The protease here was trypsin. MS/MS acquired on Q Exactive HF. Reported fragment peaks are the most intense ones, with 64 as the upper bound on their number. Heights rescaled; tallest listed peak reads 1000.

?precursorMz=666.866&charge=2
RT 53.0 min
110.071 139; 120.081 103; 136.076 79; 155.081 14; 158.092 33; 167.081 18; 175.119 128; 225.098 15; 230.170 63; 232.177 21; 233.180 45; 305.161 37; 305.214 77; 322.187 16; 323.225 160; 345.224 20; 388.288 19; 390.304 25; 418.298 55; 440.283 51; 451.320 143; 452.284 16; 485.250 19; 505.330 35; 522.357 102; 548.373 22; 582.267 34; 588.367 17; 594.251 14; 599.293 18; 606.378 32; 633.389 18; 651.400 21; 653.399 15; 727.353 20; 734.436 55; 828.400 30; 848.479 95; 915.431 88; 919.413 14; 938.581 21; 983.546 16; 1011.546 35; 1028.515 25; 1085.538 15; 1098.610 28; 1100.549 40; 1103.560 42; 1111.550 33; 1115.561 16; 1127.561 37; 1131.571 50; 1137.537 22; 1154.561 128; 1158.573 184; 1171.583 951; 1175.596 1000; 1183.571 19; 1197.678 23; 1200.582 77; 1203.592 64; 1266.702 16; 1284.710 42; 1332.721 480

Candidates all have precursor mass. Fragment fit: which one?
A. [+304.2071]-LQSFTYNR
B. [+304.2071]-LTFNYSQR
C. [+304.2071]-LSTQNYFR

C, i.e. [+304.2071]-LSTQNYFR. Looking at matched b and y ions, we get 4 for A, 3 for B and 13 for C.

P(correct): 99%
Fragment matches:
immonium F 120.08
immonium Y 136.08
y1-NH3 158.09
y1 175.12
y2-NH3 305.16
intact tag 305.21
y2 322.19
a1 390.30
b1 418.30
y3 485.25
b2 505.33
y4-NH3 582.27
b3-H2O 588.37
y4 599.29
b3 606.38
y5 727.35
b4 734.44
y6 828.40
b5 848.48
y7 915.43
a6 983.55
b6 1011.55
prec 1332.72